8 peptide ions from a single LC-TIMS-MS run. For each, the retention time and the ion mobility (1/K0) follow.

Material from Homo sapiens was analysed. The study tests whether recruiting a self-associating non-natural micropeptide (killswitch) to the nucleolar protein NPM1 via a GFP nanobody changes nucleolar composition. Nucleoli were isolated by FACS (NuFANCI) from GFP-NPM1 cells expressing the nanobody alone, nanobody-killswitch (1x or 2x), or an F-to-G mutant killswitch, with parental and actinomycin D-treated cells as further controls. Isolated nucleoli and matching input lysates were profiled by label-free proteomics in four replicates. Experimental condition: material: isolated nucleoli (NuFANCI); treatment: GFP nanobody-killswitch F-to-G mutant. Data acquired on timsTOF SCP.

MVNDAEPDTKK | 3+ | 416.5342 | 11.3 min | 0.715
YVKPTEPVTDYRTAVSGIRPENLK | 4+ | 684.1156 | 32.9 min | 0.964
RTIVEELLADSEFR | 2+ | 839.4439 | 53.4 min | 1.062
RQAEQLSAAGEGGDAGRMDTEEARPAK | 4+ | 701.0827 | 16.5 min | 0.947
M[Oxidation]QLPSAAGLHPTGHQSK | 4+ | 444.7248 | 18.5 min | 0.761
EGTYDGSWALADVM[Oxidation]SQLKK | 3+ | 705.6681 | 51.8 min | 0.980
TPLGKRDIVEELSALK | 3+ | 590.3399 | 39.4 min | 0.830
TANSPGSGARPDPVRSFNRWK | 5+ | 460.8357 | 24.3 min | 0.792